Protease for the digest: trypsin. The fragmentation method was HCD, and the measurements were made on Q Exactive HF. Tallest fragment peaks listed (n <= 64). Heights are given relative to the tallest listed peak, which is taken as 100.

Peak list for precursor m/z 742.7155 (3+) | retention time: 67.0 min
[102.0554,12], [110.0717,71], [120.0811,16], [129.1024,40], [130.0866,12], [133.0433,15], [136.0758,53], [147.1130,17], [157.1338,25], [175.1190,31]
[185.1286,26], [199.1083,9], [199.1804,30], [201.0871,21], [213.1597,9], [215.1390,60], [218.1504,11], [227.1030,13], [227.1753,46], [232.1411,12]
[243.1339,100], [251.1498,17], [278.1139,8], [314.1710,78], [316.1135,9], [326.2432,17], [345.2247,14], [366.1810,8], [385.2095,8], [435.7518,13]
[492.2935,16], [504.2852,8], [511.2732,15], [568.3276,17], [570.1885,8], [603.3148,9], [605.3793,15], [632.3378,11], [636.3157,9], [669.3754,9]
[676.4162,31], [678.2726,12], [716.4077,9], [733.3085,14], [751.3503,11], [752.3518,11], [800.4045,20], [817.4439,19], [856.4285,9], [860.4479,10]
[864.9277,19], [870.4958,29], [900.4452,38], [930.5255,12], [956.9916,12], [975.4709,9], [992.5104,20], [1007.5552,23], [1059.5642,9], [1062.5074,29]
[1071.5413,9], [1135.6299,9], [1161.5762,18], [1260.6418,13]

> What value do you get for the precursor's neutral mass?
Applying (m/z − 1.00728) × 3 yields 2225.125 Da.

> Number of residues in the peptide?
19 residues long.

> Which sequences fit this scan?
- IEALAEDFSDKHH[Carbamidomethyl]ALFLGR: 90%

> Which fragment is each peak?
[(243.1339, "b_2"), (314.1710, "b_3"), (110.0717, "Imm-H"), (215.1390, "a_2"), (900.4452, "y_15²⁺"), (175.1190, "y_1"), (676.4162, "y_6"), (870.4958, "y_7"), (185.1286, "internal AL"), (157.1338, "internal AL-CO"), (1007.5552, "y_8"), (201.0871, "internal EA"), (992.5104, "y_17²⁺"), (800.4045, "y_13²⁺"), (864.9277, "y_14²⁺"), (568.3276, "y_9²⁺"), (120.0811, "Imm-F"), (492.2935, "y_4"), (605.3793, "y_5"), (345.2247, "y_3"), (435.7518, "y_7²⁺"), (232.1411, "y_2"), (956.9916, "y_16²⁺"), (102.0554, "Imm-E"), (316.1135, "internal AED"), (385.2095, "internal EALA"), (504.2852, "y_8²⁺")]